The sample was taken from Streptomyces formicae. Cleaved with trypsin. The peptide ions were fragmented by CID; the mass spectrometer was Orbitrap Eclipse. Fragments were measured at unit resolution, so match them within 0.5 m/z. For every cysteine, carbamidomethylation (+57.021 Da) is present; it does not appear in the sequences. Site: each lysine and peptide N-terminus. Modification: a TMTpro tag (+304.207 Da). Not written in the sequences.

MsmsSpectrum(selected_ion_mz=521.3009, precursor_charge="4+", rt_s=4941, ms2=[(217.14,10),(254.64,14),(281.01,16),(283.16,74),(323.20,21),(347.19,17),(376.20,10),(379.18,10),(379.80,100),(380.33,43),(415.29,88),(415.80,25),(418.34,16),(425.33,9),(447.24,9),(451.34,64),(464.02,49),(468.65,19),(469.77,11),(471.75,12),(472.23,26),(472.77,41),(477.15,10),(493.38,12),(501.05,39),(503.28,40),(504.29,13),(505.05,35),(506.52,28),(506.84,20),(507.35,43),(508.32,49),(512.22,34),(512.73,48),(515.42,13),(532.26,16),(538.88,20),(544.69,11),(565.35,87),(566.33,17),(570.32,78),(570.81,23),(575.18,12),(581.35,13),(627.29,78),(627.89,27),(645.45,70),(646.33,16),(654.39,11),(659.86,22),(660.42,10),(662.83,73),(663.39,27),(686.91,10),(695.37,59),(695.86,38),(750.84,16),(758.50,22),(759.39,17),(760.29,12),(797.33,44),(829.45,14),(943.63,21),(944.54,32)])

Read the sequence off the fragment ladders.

Neutral precursor mass: 2081.174 Da, from m/z 521.3009 at charge 4+.

y-ion ladder, read starting at the C-terminus, from H2O plus a proton (19.018):
y1 451.34: +432.32 = K(+304.21)
y2 508.32: +56.98 = G
y3 565.35: +57.03 = G
Whole peptide (MH+) minus the last y ion: 1516.83 = an open gap

b ions: N-terminus first, starting mass one proton (1.007):
b1 418.34: +417.33 = L/I with the terminal +304.21
b2 532.26: +113.92 = N
b3 645.45: +113.19 = L/I
b4 758.50: +113.05 = L/I
b5 829.45: +70.95 = A
b6 943.63: +114.18 = N

Across the two ladders, b 943.63 to the complement of y 565.35: 574.21 = an open gap

That gives LNLLAN<gap 574.21>GGK; these steps do not settle the rest. L is written for L/I.

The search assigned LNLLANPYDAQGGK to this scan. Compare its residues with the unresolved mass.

The gap of 574.21 is PYDAQ, calculated 574.239.
Total: 2081.177 Da calculated, 2081.174 Da from the precursor.

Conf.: 99%
Labelled peaks: 565.35 y3 | 627.29 y9 2+ | 570.32 y8 2+ | 662.83 y10 2+ | 645.45 b3 | 451.34 y1 | 695.37 b10 2+ | 508.32 y2 | 659.86 b9 2+ | 758.50 b4 | 943.63 b6 | 566.33 y3 iso1 | 418.34 b1 | 532.26 b2 | 646.33 b3 iso1 | 829.45 b5 | 515.42 b2-NH3